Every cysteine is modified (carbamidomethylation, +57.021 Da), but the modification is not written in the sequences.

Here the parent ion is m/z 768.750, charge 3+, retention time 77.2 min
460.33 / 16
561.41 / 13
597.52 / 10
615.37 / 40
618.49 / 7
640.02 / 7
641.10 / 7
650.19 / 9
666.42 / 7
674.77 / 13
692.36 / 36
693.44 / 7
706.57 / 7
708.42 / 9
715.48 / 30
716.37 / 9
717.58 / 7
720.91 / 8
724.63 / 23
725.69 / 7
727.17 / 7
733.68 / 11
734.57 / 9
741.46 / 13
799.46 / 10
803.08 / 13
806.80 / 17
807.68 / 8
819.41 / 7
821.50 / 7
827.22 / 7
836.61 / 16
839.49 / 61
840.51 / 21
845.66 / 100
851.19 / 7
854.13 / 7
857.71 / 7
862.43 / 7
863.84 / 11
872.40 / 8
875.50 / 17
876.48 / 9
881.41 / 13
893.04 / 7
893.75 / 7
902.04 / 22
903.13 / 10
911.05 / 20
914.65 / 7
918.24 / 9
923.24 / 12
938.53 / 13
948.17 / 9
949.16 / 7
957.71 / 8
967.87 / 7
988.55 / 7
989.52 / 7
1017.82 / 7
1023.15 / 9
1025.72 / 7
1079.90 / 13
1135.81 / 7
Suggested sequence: VTGLMIFILM[Oxidation]GSSVFMTSILK [99%]
Modifications: oxidation on M10
Theoretical neutral mass: 2303.2343 Da
Matched intensity: 61%
Bond coverage: 12 of 20
Order taken from the database: V1-M5, F7-I8, M10-S12, S18-I19
Ion assignments: y4 at 460.33; y5 at 561.41; b6 at 615.37; y6 at 692.36; y6 M+1 at 693.44; y13(2+) at 715.48; b14-18(2+) at 724.63; b14(2+) at 733.68; b15(2+) at 806.80; y7-18 at 821.50; y15-18(2+) at 836.61; y7 at 839.49; y7 M+1 at 840.51; y15(2+) at 845.66; b8 at 875.50; b8 M+1 at 876.48; y16-18(2+) at 893.04; y16(2+) at 902.04; b17(2+) at 923.24; y8 at 938.53; b18-18(2+) at 957.71; b9 at 988.55; b19(2+) at 1023.15; y9 at 1025.72; b20(2+) at 1079.90

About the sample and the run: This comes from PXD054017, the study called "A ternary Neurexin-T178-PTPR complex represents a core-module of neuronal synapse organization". Organisms in this study: Mus musculus and Rattus norvegicus. The sample: material: brain membrane fraction; treatment: affinity purification with anti-TAFA2; method: Orbitrap Elite, CID top10. The protein sample was treated with trypsin for digestion. The peptide ions were fragmented by CID. Fragments were measured at unit resolution, so match them within 0.5 m/z.